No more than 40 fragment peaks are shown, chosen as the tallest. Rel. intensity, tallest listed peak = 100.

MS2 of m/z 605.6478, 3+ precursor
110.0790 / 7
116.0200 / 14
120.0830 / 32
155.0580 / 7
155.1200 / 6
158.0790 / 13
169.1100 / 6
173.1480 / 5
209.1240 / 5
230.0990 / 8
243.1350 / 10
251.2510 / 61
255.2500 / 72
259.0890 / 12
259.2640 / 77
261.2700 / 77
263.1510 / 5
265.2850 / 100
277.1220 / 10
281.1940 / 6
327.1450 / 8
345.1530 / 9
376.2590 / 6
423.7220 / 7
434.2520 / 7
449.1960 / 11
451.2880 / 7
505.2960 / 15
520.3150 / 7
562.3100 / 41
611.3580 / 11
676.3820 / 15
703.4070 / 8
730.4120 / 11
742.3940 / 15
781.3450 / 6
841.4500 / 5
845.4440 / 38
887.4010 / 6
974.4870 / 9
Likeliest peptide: [TMTpro]-AEGPADEVMC[Carbamidomethyl]K[TMTpro]
ID confidence: almost certain
Mods: a TMTpro tag on the N-terminus, carbamidomethylation on C10 and a TMTpro tag on K11
Theoretical neutral mass: 1813.9200 Da
Share of listed intensity explained: 20%
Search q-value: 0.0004
Measured neutral mass: 1813.922 Da
Labelled peaks: 376.26 b(1); 505.30 b(2); 562.31 b(3); 611.36 y(2); 730.41 b(5); 742.39 y(3); 841.45 y(4); 845.44 b(6); 974.49 b(7)

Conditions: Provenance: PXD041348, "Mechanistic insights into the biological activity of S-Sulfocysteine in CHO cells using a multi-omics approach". The sample was prepared from Cricetulus griseus. The peptides come from proteins digested with trypsin. What were the spectra measured on? timsTOF Pro.